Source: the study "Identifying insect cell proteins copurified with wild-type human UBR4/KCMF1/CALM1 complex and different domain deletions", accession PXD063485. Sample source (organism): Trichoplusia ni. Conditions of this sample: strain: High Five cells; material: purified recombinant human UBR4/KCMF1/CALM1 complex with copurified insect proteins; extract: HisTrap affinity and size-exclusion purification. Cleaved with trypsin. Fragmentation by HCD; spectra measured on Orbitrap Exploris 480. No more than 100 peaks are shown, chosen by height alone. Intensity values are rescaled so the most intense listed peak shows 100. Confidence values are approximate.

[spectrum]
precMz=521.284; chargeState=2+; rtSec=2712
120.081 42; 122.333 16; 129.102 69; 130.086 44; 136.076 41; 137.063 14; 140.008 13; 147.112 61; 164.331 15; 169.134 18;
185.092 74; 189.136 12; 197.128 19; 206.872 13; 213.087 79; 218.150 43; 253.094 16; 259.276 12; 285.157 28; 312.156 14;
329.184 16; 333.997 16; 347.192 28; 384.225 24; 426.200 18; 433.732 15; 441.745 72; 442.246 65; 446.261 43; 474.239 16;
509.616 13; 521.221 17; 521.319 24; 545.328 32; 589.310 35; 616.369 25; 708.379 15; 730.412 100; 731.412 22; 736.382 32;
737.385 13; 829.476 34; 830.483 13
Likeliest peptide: DPVNAVVEAK - 99%
Chemical formula: C45H76N12O16
Matched intensity: 60%
Backbone bonds with an ion: 8 of 9
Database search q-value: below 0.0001
Source protein: CCR4-NOT transcription complex subunit 11 (LOC113502199, A0A7E5WFH6)
Protein positions: 288-297
Organism: Trichoplusia ni
Peak assignments: [(129.102, "y1-H2O"), (130.086, "y1-NH3"), (147.112, "y1"), (169.134, "PV-CO internal"), (185.092, "a2"), (197.128, "PV internal"), (213.087, "b2"), (218.150, "y2"), (285.157, "VNA internal"), (312.156, "b3"), (329.184, "y3-H2O"), (347.192, "y3"), (384.225, "VNAV internal"), (426.200, "b4"), (446.261, "y4"), (545.328, "y5"), (616.369, "y6"), (730.412, "y7"), (731.412, "y7 isotope"), (829.476, "y8"), (830.483, "y8 isotope")]